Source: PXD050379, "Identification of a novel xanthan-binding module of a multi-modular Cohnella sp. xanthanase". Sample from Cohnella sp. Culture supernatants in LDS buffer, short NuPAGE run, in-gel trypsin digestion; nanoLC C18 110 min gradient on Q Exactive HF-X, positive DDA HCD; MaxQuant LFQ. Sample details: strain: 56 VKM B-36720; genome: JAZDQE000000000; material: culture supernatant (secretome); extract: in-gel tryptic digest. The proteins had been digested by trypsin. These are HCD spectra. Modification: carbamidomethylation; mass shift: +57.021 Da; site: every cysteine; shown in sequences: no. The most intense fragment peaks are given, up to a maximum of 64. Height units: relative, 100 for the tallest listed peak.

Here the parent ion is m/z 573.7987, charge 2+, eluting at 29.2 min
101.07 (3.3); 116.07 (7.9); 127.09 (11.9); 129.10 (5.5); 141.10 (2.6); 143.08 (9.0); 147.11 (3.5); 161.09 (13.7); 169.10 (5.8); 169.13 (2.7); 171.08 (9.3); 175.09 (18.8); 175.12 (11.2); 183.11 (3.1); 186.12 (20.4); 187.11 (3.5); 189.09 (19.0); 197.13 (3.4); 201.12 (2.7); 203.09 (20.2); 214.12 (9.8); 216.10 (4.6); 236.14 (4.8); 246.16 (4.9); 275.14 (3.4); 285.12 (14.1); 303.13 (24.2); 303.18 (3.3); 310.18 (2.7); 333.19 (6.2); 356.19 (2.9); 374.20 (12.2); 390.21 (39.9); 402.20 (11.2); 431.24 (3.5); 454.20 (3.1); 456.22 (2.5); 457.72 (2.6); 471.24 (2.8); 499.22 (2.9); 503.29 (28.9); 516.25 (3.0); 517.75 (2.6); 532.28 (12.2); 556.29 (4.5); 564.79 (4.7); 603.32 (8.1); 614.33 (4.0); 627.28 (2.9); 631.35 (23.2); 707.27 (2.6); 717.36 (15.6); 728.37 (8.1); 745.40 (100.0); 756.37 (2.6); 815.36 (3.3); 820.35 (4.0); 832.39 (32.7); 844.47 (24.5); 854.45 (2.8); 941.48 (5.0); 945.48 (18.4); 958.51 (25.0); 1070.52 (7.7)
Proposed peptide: STNVNQLGSAR
Conf.: 99%
Share of listed intensity explained: 65%
Protein: Chaperonin GroEL (groL, A0ABT6TC91)
Neutral mass: 1145.583 Da
Order not shown by the fragments: S1-T2
Explained peaks:
101.07 → imm(Q)
161.09 → a(2)+
171.08 → b(2)-H2O+
175.12 → y(1)+
186.12 → int(NV-CO)
189.09 → b(2)+
214.12 → int(NV)
216.10 → int(TN)
246.16 → y(2)+
275.14 → a(3)+
285.12 → b(3)-H2O+
303.13 → b(3)+
333.19 → y(3)+
356.19 → int(NQL)
374.20 → a(4)+
390.21 → y(4)+
402.20 → b(4)+
456.22 → int(NVNQ)
471.24 → y(9)-NH3++
499.22 → b(5)-NH3+
503.29 → y(5)+
516.25 → b(5)+
564.79 → p-H2O++
614.33 → y(6)-NH3+
627.28 → b(6)-NH3+
631.35 → y(6)+
728.37 → y(7)-NH3+
745.40 → y(7)+
844.47 → y(8)+
941.48 → y(9)-NH3+
958.51 → y(9)+